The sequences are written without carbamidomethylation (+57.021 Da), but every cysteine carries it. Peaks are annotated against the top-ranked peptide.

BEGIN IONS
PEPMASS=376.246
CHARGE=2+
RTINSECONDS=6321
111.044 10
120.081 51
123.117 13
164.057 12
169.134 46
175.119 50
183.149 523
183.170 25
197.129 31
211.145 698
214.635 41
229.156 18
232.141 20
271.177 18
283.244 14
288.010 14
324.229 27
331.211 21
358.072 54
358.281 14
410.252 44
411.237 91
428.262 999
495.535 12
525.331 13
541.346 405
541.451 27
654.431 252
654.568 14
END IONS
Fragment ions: 169.134 -> int(PV-CO), 175.119 -> y1, 183.149 -> a2, 197.129 -> int(PV), 211.145 -> b2, 214.635 -> y4(2+), 232.141 -> y2, 271.177 -> y5(2+), 324.229 -> b3, 331.211 -> y3, 410.252 -> y4-H2O, 411.237 -> y4-NH3, 428.262 -> y4, 541.346 -> y5, 654.431 -> y6
Suggested sequence: PLIPVGR (95%)
Theoretical neutral mass: 750.4752 Da
Matched intensity: 92%
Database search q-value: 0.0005
Neutral mass: 750.477 Da
Specificity: one end was not made by the enzyme

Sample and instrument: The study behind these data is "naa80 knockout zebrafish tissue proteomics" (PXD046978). Source organism: Danio rerio. Tissue lysis in NP-40 buffer, reduction/alkylation, protein aggregation capture on magnetic beads, trypsin/LysC digestion, C18 desalting; nanoLC 50 cm C18, 195 min gradient, Orbitrap Exploris 480 DDA Top15 HCD. Conditions of this sample: material: gut; genotype: wild type. Digested with trypsin. Data were collected with HCD fragmentation on Orbitrap Exploris 480.